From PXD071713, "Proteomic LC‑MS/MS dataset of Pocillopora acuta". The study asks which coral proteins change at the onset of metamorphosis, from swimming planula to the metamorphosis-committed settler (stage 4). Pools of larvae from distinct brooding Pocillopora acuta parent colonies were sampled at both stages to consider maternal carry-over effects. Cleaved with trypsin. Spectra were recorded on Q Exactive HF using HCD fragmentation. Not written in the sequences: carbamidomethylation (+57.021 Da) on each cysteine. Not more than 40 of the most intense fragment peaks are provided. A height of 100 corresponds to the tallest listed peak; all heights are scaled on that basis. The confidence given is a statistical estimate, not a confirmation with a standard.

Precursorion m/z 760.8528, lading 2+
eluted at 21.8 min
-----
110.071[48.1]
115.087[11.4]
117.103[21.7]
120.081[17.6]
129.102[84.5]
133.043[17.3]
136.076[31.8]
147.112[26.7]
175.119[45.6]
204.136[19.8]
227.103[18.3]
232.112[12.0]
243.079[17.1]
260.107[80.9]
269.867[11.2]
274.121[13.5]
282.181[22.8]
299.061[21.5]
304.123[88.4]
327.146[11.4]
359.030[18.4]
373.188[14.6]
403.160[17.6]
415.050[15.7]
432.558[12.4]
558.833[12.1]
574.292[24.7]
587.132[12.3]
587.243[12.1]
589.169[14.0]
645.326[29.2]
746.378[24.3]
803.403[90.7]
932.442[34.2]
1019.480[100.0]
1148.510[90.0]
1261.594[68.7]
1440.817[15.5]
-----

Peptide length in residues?
Length: 15 residues.

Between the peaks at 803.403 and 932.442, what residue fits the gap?
Subtraction gives 129.039, which matches the residue mass of glutamate (E) (129.043).

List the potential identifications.
VCLESEGTAGGGIDR (prob. 0.99)

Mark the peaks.
y1 at 175.119, y6 at 574.292, y7 at 645.326, y8 at 746.378, y9 at 803.403, y10 at 932.442, y11 at 1019.480, y12 at 1148.510, y13 at 1261.594, b2 at 260.107, b3 at 373.188, a2 at 232.112, int. CL at 274.121, imm(C(cam)) at 133.043

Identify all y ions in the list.
y1, y6, y7, y8, y9, y10, y11, y12 and y13.

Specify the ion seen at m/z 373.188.
The signal at m/z 373.188 corresponds to b3, namely the first 3 residues (VCL), charge 1+.

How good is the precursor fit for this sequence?
The m/z calculates to 760.8541, so the error is -1.7 ppm.